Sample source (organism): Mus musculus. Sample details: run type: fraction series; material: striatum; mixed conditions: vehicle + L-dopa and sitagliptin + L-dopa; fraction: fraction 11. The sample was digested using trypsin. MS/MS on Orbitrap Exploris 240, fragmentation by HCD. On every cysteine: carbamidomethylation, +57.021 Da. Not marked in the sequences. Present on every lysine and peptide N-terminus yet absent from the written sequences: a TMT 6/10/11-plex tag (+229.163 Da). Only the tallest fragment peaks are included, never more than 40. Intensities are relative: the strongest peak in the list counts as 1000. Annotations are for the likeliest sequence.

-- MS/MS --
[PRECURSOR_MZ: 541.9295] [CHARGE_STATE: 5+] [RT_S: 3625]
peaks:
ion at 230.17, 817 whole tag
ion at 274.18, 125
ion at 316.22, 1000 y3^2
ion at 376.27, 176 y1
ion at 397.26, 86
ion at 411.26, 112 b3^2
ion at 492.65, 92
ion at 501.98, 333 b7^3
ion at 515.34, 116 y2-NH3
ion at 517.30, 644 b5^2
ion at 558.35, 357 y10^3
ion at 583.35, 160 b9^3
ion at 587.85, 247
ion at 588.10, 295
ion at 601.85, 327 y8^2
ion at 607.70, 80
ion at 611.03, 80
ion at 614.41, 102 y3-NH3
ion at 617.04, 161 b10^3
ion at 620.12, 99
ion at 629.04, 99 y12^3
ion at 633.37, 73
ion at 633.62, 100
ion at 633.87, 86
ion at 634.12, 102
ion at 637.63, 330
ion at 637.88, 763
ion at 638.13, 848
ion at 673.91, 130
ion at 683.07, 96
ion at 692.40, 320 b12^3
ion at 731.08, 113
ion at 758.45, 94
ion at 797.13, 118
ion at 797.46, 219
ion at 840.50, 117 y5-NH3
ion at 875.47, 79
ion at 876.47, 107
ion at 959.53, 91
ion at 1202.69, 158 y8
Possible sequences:
#1 FSKPDLKPFTPEVRK	secure
Modifications: only the fixed ones
Chemical formula: C116[13C]16H213N25[15N]4O30
Monoisotopic mass: 2704.6451 Da
Precursor mass error: -12.6 ppm
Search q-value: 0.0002
Protein: Microtubule-associated protein 1A (Map1a, Q9QYR6)
Organism: Mus musculus
Stretches of unproven order: F1-K3, P4-D5, L6-K7, P8-F9, P11-E12, V13-R14